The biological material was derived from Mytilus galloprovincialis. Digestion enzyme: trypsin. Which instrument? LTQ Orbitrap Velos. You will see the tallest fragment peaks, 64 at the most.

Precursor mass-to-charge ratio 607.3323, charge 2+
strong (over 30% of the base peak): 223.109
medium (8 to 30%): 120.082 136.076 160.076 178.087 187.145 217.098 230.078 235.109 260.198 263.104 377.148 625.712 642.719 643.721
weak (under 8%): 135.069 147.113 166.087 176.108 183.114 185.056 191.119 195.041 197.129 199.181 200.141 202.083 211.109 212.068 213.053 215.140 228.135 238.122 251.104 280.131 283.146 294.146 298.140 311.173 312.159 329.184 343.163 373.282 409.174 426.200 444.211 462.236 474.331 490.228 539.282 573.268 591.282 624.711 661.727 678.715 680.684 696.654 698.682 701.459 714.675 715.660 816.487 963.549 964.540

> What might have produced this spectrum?
SYFDNITILK
Probability correct: 99%

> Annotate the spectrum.
- 120.082: Imm-F
- 136.076: Imm-Y
- 147.113: y1+
- 187.145: int IT-CO
- 197.129: int IT-H2O
- 200.141: int NI-CO
- 202.083: int DN-CO
- 215.140: int IT
- 223.109: a2+
- 228.135: int NI
- 230.078: int DN
- 235.109: int FD-CO
- 251.104: b2+
- 260.198: y2+
- 263.104: int FD
- 311.173: int NIT-H2O
- 329.184: int NIT
- 343.163: int DNI
- 373.282: y3+
- 377.148: int FDN
- 444.211: int DNIT
- 474.331: y4+
- 490.228: int FDNI
- 701.459: y6+
- 816.487: y7+
- 963.549: y8+

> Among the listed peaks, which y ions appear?
y1, y2, y3, y4, y6, y7 and y8.

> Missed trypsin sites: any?
No missed cleavages.